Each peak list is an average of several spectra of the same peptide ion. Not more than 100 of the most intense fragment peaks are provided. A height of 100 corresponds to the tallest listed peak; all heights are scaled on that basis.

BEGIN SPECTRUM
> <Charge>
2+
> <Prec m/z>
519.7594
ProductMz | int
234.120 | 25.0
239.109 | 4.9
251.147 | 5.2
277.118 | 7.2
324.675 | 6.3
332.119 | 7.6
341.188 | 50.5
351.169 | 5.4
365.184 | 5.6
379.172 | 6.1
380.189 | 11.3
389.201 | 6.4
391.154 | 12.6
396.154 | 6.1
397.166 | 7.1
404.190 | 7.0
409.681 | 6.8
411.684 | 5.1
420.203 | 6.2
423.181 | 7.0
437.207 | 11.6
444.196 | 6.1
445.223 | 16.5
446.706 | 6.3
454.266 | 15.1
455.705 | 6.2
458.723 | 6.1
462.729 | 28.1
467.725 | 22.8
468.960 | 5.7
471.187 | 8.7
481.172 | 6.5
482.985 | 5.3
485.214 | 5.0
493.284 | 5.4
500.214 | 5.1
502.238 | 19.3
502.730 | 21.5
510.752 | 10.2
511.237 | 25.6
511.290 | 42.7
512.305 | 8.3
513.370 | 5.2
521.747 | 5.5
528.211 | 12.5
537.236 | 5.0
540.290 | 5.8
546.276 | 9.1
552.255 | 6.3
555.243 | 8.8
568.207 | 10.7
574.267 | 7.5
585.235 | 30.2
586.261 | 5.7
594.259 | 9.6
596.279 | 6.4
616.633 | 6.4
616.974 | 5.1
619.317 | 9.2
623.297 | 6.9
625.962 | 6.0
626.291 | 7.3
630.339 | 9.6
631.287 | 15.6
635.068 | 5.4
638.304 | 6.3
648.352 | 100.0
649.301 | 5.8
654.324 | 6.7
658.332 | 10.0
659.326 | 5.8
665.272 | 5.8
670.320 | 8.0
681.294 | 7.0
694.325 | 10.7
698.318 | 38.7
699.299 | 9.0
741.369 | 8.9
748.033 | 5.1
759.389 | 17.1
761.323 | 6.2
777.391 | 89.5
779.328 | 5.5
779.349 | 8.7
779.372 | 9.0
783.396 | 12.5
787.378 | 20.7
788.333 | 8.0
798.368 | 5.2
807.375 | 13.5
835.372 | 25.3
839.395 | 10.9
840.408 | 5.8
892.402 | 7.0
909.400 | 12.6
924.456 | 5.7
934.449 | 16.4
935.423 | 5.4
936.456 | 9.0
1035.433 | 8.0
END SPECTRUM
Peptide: NFEHGIHGK
Probability correct: 99%
PTMs: none
Elemental formula: C46H67N15O13
Bond coverage: 8 of 8
Order not fixed by the main ion series: none
Peak assignments: a2 234.120, int(IH) 251.147, int(FE) 277.118, y6^2 324.675, y3 341.188, int(GIHG) 365.184, y7-H2O^2 380.189, y7^2 389.201, b3 391.154, b7-NH3^2 409.681, int(EHGI) 437.207, int(HGIH) 445.223, b8^2 446.706, y4 454.266, y8^2 462.729, int(FEHG) 471.187, a4 500.214, parent-H2O^2 510.752, parent-NH3^2 511.237, y5 511.290, b4 528.211, b5-NH3 568.207, b5 585.235, y6 648.352, a6 670.320, b6-NH3 681.294, b6 698.318, y7-H2O 759.389, y7 777.391, a7 807.375, b7 835.372, b8 892.402, y8 924.456

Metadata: Species of origin: Zea mays. The experiment used CID for fragmentation.